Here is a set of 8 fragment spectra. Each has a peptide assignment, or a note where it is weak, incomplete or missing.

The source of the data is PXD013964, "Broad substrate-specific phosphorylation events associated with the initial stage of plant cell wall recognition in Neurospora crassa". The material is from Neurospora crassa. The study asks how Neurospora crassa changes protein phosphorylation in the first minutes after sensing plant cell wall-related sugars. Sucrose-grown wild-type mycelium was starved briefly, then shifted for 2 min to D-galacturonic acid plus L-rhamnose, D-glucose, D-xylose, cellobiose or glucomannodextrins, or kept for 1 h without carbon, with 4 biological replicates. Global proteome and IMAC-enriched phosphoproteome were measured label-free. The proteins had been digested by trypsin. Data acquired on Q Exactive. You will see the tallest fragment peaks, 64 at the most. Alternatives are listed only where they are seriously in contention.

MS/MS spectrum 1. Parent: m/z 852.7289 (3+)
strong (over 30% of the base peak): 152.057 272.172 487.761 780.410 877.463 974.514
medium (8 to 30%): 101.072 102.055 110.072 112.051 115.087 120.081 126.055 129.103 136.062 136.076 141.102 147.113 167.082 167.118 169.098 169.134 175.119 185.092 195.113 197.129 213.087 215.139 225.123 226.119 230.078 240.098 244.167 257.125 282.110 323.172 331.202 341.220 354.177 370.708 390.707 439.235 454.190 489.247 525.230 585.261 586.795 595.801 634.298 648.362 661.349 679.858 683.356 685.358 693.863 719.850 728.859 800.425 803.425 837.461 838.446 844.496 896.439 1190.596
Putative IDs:
- ELDNAPS(ph)RKNT(ph)PVPPPPMGGPPK - probable, 90%
Peak assignments: 974.514 is y10, 780.410 is y8, 487.761 is y10 2+, 877.463 is y9, 439.235 is y9 2+, 215.139 is a2, 129.103 is y1-H2O, 341.220 is y3, 525.230 is b5-H2O, 390.707 is y8 2+, 683.356 is y7, 102.055 is a1, 244.167 is y2, 147.113 is y1, 225.123 is b2-H2O, 454.190 is b4-H2O

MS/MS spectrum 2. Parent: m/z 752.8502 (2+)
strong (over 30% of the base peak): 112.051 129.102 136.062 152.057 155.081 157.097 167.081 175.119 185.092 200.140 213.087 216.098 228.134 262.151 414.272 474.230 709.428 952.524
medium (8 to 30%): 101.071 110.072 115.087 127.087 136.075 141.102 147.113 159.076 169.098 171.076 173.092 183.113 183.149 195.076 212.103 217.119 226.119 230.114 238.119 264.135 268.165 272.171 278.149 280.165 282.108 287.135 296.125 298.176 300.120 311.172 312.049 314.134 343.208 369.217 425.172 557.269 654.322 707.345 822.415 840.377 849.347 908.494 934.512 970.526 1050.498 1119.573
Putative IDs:
- SPDTES(ph)VPPTPGIK - uncertain, 55%
- SPDT(ph)ESVPPTPGIK - outside chance, 30%
- S(ph)PDTESVPPTPGIK - outside chance, 5%
Peak assignments for the leading candidate: 709.428 is y7, 414.272 is y4, 185.092 is b2, 157.097 is a2, 129.102 is y1-H2O, 167.081 is b2-H2O, 300.120 is b3, 369.217 is int(TPGI), 147.113 is y1, 314.134 is int(PDT), 282.108 is b3-H2O, 296.125 is int(PDT-H2O), 268.165 is int(PGI)

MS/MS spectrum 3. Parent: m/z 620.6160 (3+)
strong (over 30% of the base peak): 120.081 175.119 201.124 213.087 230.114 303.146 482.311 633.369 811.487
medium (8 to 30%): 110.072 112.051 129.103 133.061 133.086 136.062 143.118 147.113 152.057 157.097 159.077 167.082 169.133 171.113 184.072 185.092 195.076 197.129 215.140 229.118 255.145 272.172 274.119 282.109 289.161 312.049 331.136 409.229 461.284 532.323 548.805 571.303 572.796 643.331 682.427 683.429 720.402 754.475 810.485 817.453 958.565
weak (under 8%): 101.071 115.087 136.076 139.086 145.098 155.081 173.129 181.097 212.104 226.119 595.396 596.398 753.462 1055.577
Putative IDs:
- DPS(ph)PSHDINPSTAASKR - probable, 85%
- DPSPS(ph)HDINPSTAASKR - outside chance, 15%
Peak assignments for the leading candidate: 230.114 is int(AAS), 175.119 is y1, 213.087 is b2, 633.369 is y6, 817.453 is y8, 110.072 is Imm-H, 532.323 is y5, 461.284 is y4, 720.402 is y7, 185.092 is a2, 571.303 is y11-H2O 2+, 282.109 is b3-H3PO4, 409.229 is y8 2+, 195.076 is b2-H2O, 212.104 is int(AAS-H2O)

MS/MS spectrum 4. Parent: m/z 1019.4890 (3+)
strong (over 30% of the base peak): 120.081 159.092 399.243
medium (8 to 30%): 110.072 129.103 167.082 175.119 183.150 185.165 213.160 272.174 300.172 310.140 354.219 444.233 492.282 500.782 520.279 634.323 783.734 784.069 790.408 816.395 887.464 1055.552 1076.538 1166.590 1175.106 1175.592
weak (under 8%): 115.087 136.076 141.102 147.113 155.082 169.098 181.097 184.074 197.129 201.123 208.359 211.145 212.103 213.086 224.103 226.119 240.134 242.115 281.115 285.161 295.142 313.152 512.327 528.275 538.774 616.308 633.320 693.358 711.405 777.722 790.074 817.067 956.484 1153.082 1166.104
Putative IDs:
- VLWLPPFGEETTS(ph)PVAAT(ph)PIRPSTSSR - favoured, 65%
- VLWLPPFGEETT(ph)SPVAAT(ph)PIRPSTSSR - outside chance, 5%
- VLWLPPFGEET(ph)TSPVAAT(ph)PIRPSTSSR - outside chance, 5%
- another sequence or form - outside chance, 25%
Peak assignments for the leading candidate: 159.092 is Imm-W, 120.081 is Imm-F, 399.243 is b3, 213.160 is b2, 175.119 is y1, 790.408 is y7, 185.165 is a2, 634.323 is y6, 500.782 is y9 2+, 711.405 is y14-H3PO4 2+, 512.327 is b4, 616.308 is y6-H2O

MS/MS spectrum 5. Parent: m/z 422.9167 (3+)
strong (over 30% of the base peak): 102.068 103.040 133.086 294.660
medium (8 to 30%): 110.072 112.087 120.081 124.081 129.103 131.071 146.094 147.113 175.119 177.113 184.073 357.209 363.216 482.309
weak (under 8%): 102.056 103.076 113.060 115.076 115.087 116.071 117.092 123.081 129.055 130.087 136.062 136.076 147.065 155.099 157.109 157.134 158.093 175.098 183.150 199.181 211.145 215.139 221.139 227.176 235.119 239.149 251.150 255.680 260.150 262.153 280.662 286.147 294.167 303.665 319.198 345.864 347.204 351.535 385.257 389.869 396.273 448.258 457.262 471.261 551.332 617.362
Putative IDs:
- RTGNSRLPLPR - probable, 90%
Peak assignments: 482.309 is y4, 175.119 is y1, 112.087 is Imm-R-NH3, 385.257 is y3, 158.093 is b3 2+, 157.109 is y1-H2O

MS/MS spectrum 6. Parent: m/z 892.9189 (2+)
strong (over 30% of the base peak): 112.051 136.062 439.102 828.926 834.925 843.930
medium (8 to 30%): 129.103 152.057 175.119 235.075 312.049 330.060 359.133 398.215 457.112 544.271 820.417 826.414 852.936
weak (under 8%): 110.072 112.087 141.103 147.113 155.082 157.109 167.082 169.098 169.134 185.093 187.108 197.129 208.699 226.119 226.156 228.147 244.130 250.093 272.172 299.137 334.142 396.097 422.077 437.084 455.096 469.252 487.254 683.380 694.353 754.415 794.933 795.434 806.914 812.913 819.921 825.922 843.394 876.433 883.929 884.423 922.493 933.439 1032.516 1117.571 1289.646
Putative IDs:
- RAST(ph)ATALSAAGTAGNER - uncertain, 55%
- RAS(ph)TATALSAAGTAGNER - outside chance, 25%
- another sequence or form - outside chance, 20%
Peak assignments for the leading candidate: 843.930 is prec-H3PO4 2+, 175.119 is y1, 398.215 is b4-H3PO4, 1289.646 is y14, 754.415 is b8-H3PO4, 228.147 is b2, 1117.571 is y12, 244.130 is int(ATA), 112.087 is Imm-R-NH3, 933.439 is y10, 469.252 is b5-H3PO4, 157.109 is y1-H2O, 226.119 is int(ATA-H2O)

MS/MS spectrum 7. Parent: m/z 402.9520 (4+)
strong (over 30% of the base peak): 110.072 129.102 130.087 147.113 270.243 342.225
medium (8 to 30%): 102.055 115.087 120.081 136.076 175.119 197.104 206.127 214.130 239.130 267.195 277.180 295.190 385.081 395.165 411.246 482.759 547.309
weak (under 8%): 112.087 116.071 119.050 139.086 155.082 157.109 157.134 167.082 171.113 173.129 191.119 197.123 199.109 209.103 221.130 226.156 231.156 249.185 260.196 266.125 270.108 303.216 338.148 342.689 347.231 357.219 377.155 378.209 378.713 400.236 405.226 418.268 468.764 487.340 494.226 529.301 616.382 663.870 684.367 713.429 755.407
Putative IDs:
- GRKS(ph)PTFAHEASLK - secure, 98%
Peak assignments: 110.072 is Imm-H, 129.102 is y1-H2O, 342.225 is b3, 130.087 is y1-NH3, 147.113 is y1, 120.081 is Imm-F, 102.055 is Imm-E, 197.104 is b2-NH3, 411.246 is b4-H3PO4, 482.759 is b9-H3PO4 2+, 214.130 is b2, 206.127 is b4-H3PO4 2+, 547.309 is y5, 112.087 is Imm-R-NH3, 347.231 is y3, 342.689 is y6 2+, 418.268 is y4, 260.196 is y2, 209.103 is int(AH), 171.113 is int(PT-CO), 199.109 is int(PT), 378.713 is b7-H3PO4 2+, 684.367 is y6, 338.148 is int(AHE), 755.407 is y7, 378.209 is y7 2+, 529.301 is y5-H2O

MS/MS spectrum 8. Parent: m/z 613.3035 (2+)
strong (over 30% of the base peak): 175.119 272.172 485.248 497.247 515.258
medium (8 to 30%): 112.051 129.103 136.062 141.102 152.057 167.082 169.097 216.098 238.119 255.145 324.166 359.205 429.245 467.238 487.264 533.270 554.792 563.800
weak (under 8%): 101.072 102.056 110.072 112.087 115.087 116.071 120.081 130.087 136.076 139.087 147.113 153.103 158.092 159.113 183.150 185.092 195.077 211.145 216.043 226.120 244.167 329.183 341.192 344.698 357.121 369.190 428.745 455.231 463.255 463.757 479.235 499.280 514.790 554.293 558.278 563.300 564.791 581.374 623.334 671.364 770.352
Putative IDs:
- IYNS(ph)SPLVPR - outside chance, 30%
- IY(ph)NSSPLVPR - outside chance, 30%
- IYNSS(ph)PLVPR - outside chance, 25%
Peak assignments for the leading candidate: 272.172 is y2, 175.119 is y1, 255.145 is y2-NH3, 112.087 is Imm-R-NH3, 158.092 is y1-NH3, 581.374 is y5, 136.076 is Imm-Y